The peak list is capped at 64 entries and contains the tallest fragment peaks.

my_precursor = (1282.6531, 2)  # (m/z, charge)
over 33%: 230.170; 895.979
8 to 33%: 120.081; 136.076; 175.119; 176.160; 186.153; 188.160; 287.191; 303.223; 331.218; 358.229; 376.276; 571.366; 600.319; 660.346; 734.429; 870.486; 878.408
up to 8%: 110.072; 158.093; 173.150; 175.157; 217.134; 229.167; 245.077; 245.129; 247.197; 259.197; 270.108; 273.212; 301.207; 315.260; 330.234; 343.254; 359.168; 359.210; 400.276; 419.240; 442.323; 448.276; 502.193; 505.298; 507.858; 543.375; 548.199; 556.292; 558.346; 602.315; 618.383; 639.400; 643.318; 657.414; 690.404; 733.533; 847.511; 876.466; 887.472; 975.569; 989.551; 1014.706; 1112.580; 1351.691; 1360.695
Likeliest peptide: [TMT6plex]-TPGDYDVNITFGGQPIPGSPFR (0.90)
Modifications: a TMT 6/10/11-plex tag on the N-terminus
Formula: C114[13C]4H175N28[15N]O35
Matched intensity: 45%
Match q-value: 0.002
Protein: Filamin-C (Flnc, Q8VHX6)
Taxon: Mus musculus
Residues whose order the peaks leave open: P2-D4, Y5-D6, V7-I9, T10-F11, G12-Q14, P15-I16, P17-S19, P20-F21
Explained peaks: 120.081 -> imm. F, 136.076 -> imm. Y, 158.093 -> y1-NH3, 175.119 -> y1, 230.170 -> whole tag, 270.108 -> PGD internal, 303.223 -> a1, 331.218 -> b1, 400.276 -> a2, 419.240 -> y3, 548.199 -> PGDYD internal, 600.319 -> b4, 643.318 -> y6-NH3, 660.346 -> y6, 870.486 -> y8, 878.408 -> b6, 1112.580 -> y11, 1360.695 -> y13

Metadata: This sample is of Mus musculus origin. The sample: strain: C57BL/6 background; material: tibialis anterior muscle; health: mixed: healthy and Duchenne muscular dystrophy models; time: 16 weeks of age; multiplexed genotypes: wild type, mdx, mdx52 (3 mice each); fraction: IEF fraction 25. Proteins were cut into peptides with trypsin. Instrument: Q Exactive; fragmentation: HCD.